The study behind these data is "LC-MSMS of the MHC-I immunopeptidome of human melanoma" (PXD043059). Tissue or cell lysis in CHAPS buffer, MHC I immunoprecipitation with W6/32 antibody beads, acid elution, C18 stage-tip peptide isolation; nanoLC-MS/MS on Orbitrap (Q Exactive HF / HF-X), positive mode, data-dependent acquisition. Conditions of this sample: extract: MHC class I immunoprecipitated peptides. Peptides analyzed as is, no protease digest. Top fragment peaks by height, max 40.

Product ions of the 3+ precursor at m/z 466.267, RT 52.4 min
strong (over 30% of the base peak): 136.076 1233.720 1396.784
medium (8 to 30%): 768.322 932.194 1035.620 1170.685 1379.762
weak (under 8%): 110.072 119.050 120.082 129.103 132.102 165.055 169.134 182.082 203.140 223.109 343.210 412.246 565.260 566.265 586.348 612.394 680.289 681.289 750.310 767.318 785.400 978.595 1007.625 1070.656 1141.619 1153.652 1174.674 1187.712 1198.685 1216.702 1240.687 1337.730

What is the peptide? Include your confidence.
RVSLRNLRGYY (99%)

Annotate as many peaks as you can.
b_2-NH3++: 120.082
imm. Y: 136.076
y_1: 182.082
b_3: 343.210
b_5: 612.394
y_6: 785.400
b_8-NH3: 978.595
b_9-NH3: 1035.620
y_9: 1141.619
b_10-NH3: 1198.685
y_10: 1240.687
precursor: 1396.784

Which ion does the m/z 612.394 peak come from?
At m/z 612.394 the ion is b_5, which denotes the first 5 residues (RVSLR), charge 1+.

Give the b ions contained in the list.
b3 and b5.